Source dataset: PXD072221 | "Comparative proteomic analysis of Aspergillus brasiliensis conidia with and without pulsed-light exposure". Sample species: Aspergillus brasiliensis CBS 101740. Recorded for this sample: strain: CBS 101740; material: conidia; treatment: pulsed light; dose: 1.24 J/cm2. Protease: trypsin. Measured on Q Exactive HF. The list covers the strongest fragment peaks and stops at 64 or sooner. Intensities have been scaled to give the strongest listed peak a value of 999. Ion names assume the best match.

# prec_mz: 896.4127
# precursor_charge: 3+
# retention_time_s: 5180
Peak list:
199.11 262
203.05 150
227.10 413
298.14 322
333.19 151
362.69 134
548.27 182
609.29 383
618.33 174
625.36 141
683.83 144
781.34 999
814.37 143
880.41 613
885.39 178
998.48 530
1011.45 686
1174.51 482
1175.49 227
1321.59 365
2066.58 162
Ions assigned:
mz,ion
199.11,internal PE-CO
227.10,internal PE
298.14,internal PEA
333.19,y3
609.29,y5
781.34,y7
880.41,y8
885.39,b9
998.48,b10
1011.45,y9
1174.51,y10
1321.59,y11
Top hit: AIINGEGDDLPEAAFYMVGDFESAR [0.90]
Modified residues: none
Elemental formula: C118H175N29O41S
Monoisotopic mass: 2686.2221 Da
Intensity explained: 79%
Bonds covered: 9 of 24
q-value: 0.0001
Source protein: ATP synthase subunit beta (ASPBRDRAFT_228390, A0A1L9UZR1)
Residues: 480-504
Taxon: Aspergillus brasiliensis